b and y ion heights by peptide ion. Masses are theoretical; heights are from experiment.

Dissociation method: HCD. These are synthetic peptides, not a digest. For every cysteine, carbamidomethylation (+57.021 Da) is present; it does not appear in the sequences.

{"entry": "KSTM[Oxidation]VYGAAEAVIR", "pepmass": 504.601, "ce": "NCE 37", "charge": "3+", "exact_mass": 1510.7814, "ms2": [[159.095, 0.04, "b3++"], [175.119, 0.51, "y1"], [194.139, 0.02, "y3++"], [216.134, 0.02, "b2"], [282.147, 0.02, "b5++"], [288.203, 0.27, "y2"], [317.182, 0.02, "b3"], [387.271, 0.33, "y3"], [392.189, 0.02, "b7++"], [458.309, 1.00, "y4"], [464.217, 0.16, "b4"], [563.286, 0.37, "b5"], [587.351, 0.80, "y5"], [658.388, 0.53, "y6"], [692.350, 0.03, "y13++"], [726.349, 0.04, "b6"], [729.425, 0.15, "y7"], [783.371, 0.26, "b7"], [786.447, 0.60, "y8"], [854.408, 0.22, "b8"], [925.445, 0.08, "b9"], [949.510, 0.08, "y9"], [1054.487, 0.02, "b10"]]}

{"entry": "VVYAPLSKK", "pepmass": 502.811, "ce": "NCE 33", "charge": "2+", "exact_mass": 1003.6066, "ms2": [[147.113, 0.03, "y1"], [199.144, 0.35, "b2"], [275.208, 0.07, "y2"], [286.692, 0.11, "y5++"], [322.211, 0.01, "y6++"], [362.207, 0.05, "b3"], [403.742, 0.04, "y7++"], [433.245, 0.02, "b4"], [453.276, 0.03, "y8++"], [475.324, 0.03, "y4"], [572.377, 0.77, "y5"], [643.414, 0.31, "y6"], [806.477, 1.00, "y7"], [905.545, 0.12, "y8"]]}

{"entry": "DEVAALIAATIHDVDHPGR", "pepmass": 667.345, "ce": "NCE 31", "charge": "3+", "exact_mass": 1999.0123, "ms2": [[175.119, 0.16, "y1"], [245.077, 1.00, "b2"], [329.193, 0.15, "y3"], [344.145, 0.48, "b3"], [415.182, 0.24, "b4"], [466.252, 0.43, "y4"], [466.720, 0.11, "y8++"], [486.219, 0.19, "b5"], [523.262, 0.06, "y9++"], [573.786, 0.12, "y10++"], [599.304, 0.13, "b6"], [609.305, 0.22, "y11++"], [644.823, 0.58, "y12++"], [680.347, 0.12, "y6"], [701.365, 0.67, "y13++"], [712.388, 0.06, "b7"], [757.907, 0.61, "y14++"], [793.426, 0.80, "y15++"], [795.374, 0.09, "y7"], [828.944, 0.77, "y16++"], [878.479, 0.33, "y17++"], [932.433, 0.29, "y8"], [1045.517, 0.07, "y9"], [1146.565, 0.08, "y10"], [1217.602, 0.05, "y11"]]}

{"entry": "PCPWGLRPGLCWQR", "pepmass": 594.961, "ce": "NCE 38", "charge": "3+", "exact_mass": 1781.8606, "ms2": [[175.119, 0.20, "y1"], [258.091, 0.21, "b2"], [489.257, 0.02, "y3"], [593.319, 0.05, "y9++"], [621.830, 0.19, "y10++"], [714.870, 0.21, "y11++"], [763.396, 1.00, "y12++"], [819.393, 0.02, "y6"], [843.411, 0.12, "y13++"], [916.446, 0.24, "y7"]]}

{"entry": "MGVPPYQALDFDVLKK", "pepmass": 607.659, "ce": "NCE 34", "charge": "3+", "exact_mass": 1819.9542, "ms2": [[147.113, 0.15, "y1"], [189.069, 0.53, "b2"], [275.208, 0.23, "y2"], [288.138, 0.15, "b3"], [385.190, 0.03, "b4"], [388.292, 0.10, "y3"], [432.745, 0.03, "y7++"], [482.243, 0.06, "b5"], [487.360, 0.12, "y4"], [602.387, 0.07, "y5"], [645.307, 0.03, "b6"], [670.366, 0.11, "y11++"], [718.893, 0.16, "y12++"], [749.456, 0.11, "y6"], [767.419, 1.00, "y13++"], [773.365, 0.02, "b7"], [844.402, 0.03, "b8"], [864.483, 0.13, "y7"], [977.567, 0.08, "y8"], [1048.604, 0.06, "y9"], [1176.662, 0.04, "y10"], [1339.726, 0.02, "y11"], [1436.778, 0.04, "y12"]]}

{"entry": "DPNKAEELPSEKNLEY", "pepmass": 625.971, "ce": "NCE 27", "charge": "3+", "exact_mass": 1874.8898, "ms2": [[182.081, 0.87, "y1"], [213.087, 0.04, "b2"], [311.124, 0.06, "y2"], [328.156, 0.02, "b6++"], [392.677, 0.15, "b7++"], [449.219, 0.14, "b8++"], [455.225, 0.05, "b4"], [490.240, 1.00, "y8++"], [526.262, 0.03, "b5"], [546.782, 0.05, "y9++"], [611.304, 0.05, "y10++"], [655.305, 0.06, "b6"], [666.346, 0.08, "y5"], [669.830, 0.03, "b12++"], [726.852, 0.07, "b13++"], [783.394, 0.17, "b14++"], [784.347, 0.58, "b7"], [795.388, 0.07, "y6"], [847.915, 0.33, "b15++"], [882.420, 0.16, "y7"], [897.431, 0.47, "b8"], [979.473, 0.46, "y8"]]}

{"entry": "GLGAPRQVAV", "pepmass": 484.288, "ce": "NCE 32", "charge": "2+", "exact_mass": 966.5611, "ms2": [[118.086, 0.14, "y1"], [171.113, 0.25, "b2"], [189.123, 0.15, "y2"], [228.134, 0.46, "b3"], [276.666, 0.02, "b6++"], [299.171, 0.07, "b4"], [335.206, 0.03, "y6++"], [340.696, 0.02, "b7++"], [390.230, 0.02, "b8++"], [416.250, 0.01, "y4"], [425.748, 0.01, "b9++"], [552.325, 0.12, "b6"], [572.352, 0.03, "y5"], [669.404, 1.00, "y6"], [680.384, 0.27, "b7"], [740.441, 0.07, "y7"], [779.452, 0.21, "b8"], [797.463, 0.87, "y8"], [850.489, 0.17, "b9"]]}

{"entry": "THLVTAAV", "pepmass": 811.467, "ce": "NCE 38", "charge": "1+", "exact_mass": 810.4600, "ms2": [[189.123, 0.01, "y2"], [239.114, 1.00, "b2"], [352.198, 0.82, "b3"], [451.266, 0.07, "b4"], [552.314, 0.02, "b5"]]}